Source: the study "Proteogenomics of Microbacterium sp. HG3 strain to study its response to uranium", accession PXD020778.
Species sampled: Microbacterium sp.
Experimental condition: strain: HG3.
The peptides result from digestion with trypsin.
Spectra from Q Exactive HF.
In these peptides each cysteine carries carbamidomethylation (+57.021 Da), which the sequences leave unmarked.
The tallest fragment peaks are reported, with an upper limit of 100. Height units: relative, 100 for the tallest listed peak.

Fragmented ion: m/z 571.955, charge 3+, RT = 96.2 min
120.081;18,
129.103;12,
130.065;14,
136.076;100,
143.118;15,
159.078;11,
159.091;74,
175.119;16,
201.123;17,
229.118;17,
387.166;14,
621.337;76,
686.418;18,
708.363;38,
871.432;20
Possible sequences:
1) IDIDTVWYSPTTFR (confidence 90%)
Modified residues: none; Share of listed intensity explained: 82%; Cleavages seen: 5 of 13; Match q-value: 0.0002; Order not fixed by the main ion series: I1-D2, I3-W7, P10-F13
Peak assignments: [(120.081, "immonium F"), (136.076, "immonium Y"), (159.091, "immonium W"), (175.119, "y1"), (201.123, "a2"), (229.118, "b2"), (621.337, "y5"), (708.363, "y6"), (871.432, "y7")]